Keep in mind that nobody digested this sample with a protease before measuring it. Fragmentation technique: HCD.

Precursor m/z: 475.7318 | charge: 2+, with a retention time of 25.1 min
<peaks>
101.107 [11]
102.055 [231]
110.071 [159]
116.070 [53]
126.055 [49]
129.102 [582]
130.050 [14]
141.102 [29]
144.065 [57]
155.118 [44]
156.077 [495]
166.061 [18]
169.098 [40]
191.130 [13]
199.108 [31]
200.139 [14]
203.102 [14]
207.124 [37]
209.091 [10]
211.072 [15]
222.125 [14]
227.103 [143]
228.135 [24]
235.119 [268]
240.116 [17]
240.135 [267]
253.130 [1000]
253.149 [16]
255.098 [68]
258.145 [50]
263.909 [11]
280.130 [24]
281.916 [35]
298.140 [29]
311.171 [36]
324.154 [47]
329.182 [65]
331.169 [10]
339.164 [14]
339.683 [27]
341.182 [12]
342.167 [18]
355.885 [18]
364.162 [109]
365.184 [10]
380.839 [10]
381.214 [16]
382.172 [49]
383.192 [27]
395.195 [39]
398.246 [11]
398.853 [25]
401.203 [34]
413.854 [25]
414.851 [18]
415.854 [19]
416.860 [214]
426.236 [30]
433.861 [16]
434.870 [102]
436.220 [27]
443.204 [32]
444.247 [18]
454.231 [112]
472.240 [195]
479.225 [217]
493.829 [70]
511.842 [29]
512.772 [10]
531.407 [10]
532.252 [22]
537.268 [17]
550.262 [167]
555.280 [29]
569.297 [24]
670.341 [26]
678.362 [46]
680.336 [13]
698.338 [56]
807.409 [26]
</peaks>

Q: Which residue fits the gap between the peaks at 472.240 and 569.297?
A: A residue mass of 97.053, that of proline (P), matches the observed gap of 97.057.

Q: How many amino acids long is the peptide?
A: Length: 8 residues.

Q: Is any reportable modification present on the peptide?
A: Reportable modification: yes; acetylation on the N-terminus.

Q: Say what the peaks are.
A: immonium K (101.107), immonium E (102.055), immonium H (110.071), a1 (116.070), int. AP-CO (141.102), b1 (144.065), y1 (156.077), int. AP (169.098), int. PE-CO (199.108), int. KA (200.139), int. PE-H2O (209.091), int. PE (227.103), y2-H2O (235.119), y4^2+ (240.116), int. EK-H2O (240.135), y2 (253.130), b2-H2O (255.098), int. EK (258.145), int. APE-H2O (280.130), int. APE (298.140), int. EKA-H2O (311.171), int. PEP (324.154), int. EKA (329.182), y6-NH3^2+ (331.169), y6^2+ (339.683), y3-H2O (364.162), y3 (382.172), b3-H2O (383.192), y7-H2O^2+ (395.195), b3 (401.203), int. EKAP (426.236), a4 (444.247), b4-H2O (454.231), b4 (472.240), y4 (479.225), y5-H2O (532.252), y5 (550.262), b5 (569.297), a6 (670.341), y6 (678.362), b6 (698.338)

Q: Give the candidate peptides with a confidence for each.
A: [+42.0106]-TEKAPEPH
Conf.: firm

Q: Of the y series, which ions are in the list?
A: y1, y2, y3, y4, y5 and y6.